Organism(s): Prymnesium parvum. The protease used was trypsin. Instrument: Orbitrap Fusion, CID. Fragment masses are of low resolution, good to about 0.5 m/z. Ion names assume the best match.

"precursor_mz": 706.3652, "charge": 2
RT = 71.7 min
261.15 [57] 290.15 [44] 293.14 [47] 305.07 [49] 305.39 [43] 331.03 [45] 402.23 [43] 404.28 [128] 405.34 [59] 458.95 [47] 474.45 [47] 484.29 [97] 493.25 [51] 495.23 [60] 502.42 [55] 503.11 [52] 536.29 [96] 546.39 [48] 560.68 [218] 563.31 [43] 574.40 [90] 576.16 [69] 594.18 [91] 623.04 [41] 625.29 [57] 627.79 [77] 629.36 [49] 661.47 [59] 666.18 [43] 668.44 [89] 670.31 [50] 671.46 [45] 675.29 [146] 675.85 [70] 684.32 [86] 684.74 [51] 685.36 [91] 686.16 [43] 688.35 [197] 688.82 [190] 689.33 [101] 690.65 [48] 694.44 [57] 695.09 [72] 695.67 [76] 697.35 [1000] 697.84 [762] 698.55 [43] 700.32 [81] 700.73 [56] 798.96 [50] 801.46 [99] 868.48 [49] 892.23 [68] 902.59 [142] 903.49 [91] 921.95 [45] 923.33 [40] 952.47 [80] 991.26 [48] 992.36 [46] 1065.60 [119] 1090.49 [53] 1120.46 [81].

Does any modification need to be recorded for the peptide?
No modification to report.

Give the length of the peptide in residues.
It contains 13 residues.

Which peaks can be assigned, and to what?
ion	m/z
y3	305.07
y4	404.28
b4-NH3	493.25
y6	574.40
b5-NH3	594.18
y7-NH3	685.36
y7-NH3+i	686.16
prec-H2O^2	697.35
y8	801.46
y9	902.59
y9+i	903.49
y10	1065.60
b10-NH3	1090.49

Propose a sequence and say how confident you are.
QSMYTVQAVVSAK
Probability: 0.99

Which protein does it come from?
aspartate--tRNA ligase (AB1Y20_009852, A0AB34K1K9), residues 117 to 129.